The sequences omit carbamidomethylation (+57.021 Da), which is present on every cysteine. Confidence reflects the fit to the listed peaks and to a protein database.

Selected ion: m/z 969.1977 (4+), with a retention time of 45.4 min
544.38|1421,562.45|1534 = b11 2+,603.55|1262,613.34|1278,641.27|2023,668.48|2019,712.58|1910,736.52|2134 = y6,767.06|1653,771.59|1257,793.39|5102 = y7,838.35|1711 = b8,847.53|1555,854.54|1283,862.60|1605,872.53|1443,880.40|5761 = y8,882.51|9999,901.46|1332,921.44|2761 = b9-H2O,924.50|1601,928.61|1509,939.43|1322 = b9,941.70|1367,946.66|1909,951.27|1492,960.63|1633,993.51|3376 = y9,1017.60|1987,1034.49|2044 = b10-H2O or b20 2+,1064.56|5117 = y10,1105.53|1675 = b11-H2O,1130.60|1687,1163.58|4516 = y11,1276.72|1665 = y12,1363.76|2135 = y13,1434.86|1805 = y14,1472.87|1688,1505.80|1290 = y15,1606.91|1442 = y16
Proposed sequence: DAMGM(+15.99)NMATIATEAVCGVVEAETAASLVALSGNLCSDK
Certainty: 0.35
Competing matches: DAM(+15.99)GMNMATIATEAVCGVVEAETAASLVALSGNLCSDK (0.30); DAMGMNM(+15.99)ATIATEAVCGVVEAETAASLVALSGNLCSDK (0.20)
Same sequence; the site is what is uncertain.
Precursor neutral mass: 3872.762 Da

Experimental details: The sample: run type: fraction series; organism: Candidatus Nanohaloarchaeum antarcticus with Halorubrum lacusprofundi (enrichment co-culture); material: cells (whole cell protein extract); extract: SDS-PAGE gel slice, in-gel trypsin digest; fraction: gel slice below 52 kDa. The protease used was trypsin. The spectra were recorded on Orbitrap Fusion Lumos. The fragment scans are low resolution (about ±0.5 m/z).